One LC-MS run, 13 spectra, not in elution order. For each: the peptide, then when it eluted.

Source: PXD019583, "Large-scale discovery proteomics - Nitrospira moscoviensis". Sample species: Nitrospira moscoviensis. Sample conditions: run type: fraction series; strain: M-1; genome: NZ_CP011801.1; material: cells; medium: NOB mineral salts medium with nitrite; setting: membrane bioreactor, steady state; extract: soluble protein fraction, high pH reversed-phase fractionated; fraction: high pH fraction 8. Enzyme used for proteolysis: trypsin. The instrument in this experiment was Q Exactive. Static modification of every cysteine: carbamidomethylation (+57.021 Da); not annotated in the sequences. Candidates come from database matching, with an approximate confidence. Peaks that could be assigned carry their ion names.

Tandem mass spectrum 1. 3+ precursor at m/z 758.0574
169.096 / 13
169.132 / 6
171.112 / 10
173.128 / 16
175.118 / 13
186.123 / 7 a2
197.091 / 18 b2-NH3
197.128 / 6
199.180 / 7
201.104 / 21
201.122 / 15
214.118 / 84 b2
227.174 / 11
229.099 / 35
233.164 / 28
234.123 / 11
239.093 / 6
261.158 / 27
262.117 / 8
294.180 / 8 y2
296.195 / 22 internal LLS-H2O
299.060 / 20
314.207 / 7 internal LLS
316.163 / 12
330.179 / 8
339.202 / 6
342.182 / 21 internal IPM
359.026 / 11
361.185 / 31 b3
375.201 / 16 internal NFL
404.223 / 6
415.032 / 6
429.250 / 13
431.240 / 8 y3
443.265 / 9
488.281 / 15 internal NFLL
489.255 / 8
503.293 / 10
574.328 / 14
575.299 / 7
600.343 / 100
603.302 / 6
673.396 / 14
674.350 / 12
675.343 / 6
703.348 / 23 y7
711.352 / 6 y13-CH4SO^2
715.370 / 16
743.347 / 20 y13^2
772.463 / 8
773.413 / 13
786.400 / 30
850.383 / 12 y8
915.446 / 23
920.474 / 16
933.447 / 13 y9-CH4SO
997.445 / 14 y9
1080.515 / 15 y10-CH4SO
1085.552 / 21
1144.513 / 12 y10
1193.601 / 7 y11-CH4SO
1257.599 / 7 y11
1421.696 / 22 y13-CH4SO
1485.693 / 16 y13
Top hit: VNFLLSIPMLFFM(ox)GAGSHFK (99%)
Elution time: 104.6 minutes

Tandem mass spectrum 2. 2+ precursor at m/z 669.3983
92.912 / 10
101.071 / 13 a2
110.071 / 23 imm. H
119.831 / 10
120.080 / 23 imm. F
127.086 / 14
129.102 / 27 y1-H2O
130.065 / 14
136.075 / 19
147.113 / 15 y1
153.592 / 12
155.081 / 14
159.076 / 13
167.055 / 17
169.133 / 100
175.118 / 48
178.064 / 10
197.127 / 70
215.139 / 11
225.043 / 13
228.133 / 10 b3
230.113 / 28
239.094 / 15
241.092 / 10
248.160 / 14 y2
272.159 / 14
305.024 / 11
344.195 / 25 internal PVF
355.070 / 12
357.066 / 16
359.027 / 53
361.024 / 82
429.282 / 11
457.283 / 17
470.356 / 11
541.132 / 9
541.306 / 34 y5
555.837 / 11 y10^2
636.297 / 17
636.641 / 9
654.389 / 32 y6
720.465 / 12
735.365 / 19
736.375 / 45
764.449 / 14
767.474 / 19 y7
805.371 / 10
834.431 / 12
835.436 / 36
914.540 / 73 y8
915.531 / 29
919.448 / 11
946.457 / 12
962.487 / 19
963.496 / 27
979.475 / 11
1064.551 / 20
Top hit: AGVPVFIIGHVTK (99%)
Elution time: 56.4 minutes

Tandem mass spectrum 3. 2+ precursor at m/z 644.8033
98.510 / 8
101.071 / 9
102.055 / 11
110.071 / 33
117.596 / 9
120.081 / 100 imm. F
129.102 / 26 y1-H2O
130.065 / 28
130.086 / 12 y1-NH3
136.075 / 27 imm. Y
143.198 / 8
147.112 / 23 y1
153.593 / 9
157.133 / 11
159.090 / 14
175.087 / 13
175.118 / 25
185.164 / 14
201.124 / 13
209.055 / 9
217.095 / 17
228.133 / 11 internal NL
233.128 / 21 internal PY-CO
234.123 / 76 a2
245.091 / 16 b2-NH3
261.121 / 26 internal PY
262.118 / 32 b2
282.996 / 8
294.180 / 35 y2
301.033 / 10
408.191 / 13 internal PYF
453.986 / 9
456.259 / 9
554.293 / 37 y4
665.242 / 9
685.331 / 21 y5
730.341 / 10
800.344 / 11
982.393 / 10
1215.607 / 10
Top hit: NFNLDMPYFK (99%)
Elution time: 80.9 minutes

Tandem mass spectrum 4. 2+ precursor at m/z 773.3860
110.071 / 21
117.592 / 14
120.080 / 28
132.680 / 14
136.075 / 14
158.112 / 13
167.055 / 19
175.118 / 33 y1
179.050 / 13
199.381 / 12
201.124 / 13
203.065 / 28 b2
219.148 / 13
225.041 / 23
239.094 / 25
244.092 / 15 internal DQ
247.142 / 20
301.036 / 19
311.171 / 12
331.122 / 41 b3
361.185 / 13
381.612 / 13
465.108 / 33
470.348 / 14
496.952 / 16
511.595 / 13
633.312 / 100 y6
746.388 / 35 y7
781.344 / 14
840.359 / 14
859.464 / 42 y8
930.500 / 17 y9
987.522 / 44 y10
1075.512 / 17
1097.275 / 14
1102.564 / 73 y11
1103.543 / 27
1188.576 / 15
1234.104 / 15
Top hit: SDQIDGALIGGACLR (99%)
Elution time: 63.1 minutes

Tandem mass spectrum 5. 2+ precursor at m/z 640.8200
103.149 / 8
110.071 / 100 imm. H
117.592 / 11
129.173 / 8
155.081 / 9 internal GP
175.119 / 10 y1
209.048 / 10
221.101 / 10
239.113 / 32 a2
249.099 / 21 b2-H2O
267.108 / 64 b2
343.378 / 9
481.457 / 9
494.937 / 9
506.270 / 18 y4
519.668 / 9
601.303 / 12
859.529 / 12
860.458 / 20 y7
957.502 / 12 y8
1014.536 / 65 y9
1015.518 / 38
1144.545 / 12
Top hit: HEGPPKEYPAR (99%)
Elution time: 10.4 minutes

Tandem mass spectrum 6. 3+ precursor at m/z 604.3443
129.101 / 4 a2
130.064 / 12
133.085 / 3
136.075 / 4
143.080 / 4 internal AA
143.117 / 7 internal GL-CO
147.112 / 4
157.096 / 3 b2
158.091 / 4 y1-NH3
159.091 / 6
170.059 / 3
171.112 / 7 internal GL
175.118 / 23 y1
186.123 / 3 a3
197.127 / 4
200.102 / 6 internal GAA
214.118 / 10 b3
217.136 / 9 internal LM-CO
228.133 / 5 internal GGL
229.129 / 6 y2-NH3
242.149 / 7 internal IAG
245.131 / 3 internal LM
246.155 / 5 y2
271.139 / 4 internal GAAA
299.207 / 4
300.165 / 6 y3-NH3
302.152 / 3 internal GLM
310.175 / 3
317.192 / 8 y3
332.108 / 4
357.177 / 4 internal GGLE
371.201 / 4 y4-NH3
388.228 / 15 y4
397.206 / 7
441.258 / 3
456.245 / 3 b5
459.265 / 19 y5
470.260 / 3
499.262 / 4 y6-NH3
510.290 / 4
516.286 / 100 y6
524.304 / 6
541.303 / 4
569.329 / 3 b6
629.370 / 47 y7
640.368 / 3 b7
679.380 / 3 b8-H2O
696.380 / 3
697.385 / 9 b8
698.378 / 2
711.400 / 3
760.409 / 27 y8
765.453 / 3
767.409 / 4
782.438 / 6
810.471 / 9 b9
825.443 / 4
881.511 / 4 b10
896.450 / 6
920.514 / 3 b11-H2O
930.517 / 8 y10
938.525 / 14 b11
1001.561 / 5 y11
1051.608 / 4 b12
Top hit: VGGLEIAGLAGLMLGAAAAR (99%)
Elution time: 103.5 minutes

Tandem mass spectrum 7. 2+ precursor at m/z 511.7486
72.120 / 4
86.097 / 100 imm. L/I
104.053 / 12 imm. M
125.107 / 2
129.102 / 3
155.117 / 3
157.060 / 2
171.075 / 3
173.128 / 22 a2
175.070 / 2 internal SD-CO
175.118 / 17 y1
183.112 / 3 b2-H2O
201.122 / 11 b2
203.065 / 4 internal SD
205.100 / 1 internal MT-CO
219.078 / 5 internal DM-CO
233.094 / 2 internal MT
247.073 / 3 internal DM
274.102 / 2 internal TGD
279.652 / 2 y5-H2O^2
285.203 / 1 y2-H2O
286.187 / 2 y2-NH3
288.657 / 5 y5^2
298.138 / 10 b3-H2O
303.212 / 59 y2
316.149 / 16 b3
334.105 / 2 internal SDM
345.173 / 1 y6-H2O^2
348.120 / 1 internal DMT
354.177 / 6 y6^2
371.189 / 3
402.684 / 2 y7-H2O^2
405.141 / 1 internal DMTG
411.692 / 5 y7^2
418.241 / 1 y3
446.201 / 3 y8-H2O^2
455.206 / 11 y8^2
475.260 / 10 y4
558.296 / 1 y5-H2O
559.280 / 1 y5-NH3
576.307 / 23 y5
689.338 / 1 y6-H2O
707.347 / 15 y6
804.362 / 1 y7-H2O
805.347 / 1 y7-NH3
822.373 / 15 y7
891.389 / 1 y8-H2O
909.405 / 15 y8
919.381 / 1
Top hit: LSDMTGDKR (99%)
Elution time: 6.8 minutes

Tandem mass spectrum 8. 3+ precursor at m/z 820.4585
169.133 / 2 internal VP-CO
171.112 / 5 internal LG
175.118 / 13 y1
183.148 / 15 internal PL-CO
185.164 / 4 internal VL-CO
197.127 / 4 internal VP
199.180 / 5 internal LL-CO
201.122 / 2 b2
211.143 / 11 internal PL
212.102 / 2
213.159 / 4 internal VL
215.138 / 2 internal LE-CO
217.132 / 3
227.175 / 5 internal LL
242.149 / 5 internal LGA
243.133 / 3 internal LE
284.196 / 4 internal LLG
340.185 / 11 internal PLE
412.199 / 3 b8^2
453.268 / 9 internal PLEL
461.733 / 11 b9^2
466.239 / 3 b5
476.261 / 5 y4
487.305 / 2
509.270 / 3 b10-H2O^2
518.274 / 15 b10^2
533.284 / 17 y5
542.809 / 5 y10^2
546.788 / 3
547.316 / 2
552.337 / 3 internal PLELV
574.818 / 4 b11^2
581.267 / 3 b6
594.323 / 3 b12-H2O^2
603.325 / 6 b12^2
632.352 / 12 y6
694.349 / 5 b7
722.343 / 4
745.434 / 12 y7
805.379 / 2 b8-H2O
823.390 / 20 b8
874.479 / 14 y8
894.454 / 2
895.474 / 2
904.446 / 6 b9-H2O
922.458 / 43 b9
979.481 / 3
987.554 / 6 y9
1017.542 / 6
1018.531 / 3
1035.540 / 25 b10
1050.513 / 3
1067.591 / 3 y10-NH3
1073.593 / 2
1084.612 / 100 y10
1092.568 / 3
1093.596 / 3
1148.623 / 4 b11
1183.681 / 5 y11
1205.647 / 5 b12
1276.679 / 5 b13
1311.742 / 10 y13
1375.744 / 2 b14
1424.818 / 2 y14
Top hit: TVGHADLEVLLGAVPLELVGGMIR (99%)
Elution time: 104.1 minutes

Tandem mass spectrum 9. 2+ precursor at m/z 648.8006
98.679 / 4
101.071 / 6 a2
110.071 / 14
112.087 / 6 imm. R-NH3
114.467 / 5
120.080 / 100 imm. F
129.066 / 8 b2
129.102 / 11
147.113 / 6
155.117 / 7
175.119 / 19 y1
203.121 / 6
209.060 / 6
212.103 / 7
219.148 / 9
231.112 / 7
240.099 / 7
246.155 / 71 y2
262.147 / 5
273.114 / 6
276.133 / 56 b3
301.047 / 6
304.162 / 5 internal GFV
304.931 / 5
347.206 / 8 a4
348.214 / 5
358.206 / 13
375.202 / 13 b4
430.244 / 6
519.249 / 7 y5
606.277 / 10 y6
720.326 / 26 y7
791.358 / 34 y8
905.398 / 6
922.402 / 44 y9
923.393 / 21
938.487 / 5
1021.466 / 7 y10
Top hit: AGFVMANSASDAR (99%)
Elution time: 34.0 minutes

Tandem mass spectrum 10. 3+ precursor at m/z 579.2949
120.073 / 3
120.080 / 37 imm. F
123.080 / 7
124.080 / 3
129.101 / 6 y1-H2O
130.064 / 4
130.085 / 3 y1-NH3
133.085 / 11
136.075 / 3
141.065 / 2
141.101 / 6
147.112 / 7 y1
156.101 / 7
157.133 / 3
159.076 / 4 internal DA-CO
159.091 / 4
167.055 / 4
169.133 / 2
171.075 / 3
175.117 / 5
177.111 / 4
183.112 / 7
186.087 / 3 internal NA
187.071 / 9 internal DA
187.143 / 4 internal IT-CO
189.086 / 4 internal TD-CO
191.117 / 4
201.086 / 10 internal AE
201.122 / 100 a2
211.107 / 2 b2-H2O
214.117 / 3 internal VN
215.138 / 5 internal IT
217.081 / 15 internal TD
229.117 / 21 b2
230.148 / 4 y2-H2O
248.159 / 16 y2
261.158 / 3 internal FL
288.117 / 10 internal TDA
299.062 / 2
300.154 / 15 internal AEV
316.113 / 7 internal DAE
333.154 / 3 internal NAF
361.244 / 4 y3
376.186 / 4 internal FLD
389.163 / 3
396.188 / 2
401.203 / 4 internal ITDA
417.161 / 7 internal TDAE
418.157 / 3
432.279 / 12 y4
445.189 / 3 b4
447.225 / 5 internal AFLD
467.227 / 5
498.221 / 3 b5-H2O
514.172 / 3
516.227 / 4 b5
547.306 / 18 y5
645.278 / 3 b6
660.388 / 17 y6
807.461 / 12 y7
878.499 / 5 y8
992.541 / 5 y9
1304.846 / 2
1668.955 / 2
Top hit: DITDAEVNAFLDALTK (99%)
Elution time: 105.2 minutes

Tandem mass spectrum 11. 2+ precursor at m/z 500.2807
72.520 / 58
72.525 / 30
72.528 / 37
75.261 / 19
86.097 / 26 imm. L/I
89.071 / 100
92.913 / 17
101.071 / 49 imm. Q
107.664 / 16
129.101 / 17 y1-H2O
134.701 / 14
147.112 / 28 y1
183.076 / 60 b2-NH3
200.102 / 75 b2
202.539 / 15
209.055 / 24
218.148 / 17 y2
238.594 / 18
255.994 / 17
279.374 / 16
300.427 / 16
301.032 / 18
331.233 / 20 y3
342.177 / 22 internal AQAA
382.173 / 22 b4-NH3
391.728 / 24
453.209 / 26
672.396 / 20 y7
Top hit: AQQAQAALAK (99%)
Elution time: 9.3 minutes

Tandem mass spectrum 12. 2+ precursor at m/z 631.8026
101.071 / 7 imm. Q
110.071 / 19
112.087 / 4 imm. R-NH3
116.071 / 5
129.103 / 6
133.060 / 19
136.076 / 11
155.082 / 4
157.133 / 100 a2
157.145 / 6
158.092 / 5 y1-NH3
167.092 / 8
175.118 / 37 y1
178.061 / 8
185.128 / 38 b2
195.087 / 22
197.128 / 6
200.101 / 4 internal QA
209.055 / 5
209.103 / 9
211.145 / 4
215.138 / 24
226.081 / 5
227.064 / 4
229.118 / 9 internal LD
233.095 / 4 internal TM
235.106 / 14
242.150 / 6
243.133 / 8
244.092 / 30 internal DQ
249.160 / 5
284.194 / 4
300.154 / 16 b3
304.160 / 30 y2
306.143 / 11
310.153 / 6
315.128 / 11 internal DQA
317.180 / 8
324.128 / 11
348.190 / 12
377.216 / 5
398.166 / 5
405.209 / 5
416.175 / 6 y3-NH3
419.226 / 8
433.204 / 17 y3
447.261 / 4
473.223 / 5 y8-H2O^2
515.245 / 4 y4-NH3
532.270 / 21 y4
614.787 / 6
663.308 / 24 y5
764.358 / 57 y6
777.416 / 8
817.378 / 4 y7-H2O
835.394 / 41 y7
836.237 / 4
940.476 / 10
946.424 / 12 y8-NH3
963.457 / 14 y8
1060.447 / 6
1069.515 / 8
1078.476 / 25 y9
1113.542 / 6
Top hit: ALDQATMVEER (99%)
Elution time: 35.8 minutes

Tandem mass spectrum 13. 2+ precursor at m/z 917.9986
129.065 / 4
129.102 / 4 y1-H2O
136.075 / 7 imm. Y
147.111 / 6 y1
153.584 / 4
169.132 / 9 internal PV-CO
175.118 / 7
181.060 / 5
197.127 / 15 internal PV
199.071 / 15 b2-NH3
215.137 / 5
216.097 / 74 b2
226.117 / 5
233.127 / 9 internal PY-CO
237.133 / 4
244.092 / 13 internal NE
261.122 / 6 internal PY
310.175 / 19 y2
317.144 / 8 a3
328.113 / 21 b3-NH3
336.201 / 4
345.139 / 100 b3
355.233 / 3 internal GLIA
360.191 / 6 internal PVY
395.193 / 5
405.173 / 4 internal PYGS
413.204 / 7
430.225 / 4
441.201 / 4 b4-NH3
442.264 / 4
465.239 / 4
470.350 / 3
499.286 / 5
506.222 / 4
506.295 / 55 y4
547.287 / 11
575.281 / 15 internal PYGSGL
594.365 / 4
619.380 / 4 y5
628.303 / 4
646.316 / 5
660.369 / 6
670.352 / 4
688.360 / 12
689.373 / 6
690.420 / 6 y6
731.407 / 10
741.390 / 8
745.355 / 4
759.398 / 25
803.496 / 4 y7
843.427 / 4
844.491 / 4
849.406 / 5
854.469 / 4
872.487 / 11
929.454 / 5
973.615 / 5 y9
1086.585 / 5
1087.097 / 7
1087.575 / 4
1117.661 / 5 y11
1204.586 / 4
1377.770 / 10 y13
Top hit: TNEIPYGSGLIAIPVYK (99%)
Elution time: 85.4 minutes